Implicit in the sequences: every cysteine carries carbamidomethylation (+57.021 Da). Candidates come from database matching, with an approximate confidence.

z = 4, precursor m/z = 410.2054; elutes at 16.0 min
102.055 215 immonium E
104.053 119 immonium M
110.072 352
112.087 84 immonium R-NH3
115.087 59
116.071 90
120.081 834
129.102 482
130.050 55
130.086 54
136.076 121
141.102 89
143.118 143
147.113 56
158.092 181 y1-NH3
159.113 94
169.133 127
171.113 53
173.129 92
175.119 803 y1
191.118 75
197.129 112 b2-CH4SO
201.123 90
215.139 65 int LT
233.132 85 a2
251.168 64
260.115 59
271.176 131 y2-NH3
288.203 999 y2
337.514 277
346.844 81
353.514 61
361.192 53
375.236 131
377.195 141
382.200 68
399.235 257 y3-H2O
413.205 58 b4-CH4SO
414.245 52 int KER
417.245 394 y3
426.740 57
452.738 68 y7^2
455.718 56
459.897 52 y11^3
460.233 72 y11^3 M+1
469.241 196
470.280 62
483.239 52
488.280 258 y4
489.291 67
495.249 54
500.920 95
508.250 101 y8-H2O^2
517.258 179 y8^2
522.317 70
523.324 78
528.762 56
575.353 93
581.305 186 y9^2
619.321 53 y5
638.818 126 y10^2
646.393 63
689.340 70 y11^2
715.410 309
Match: M[+15.9949]LTDKEREMAEIR
Confidence: 99%
PTMs: oxidation on M1 | Formula: C66H116N20O24S2 | Intensity explained: 48% | Source protein: Lamin-B1 (LMNB1, P20700) | Position in protein: 338-350 | Observed mass: 1636.792 Da | Order taken from the database: M1-L2, R7-E8

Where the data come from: Biological source: Homo sapiens. Experimental condition: material: peripheral blood mononuclear cells; treatment: untreated control; extract: nuclear proteins; method: Q Exactive LC-MS/MS. The protease here was trypsin. Precursor fragmentation: HCD.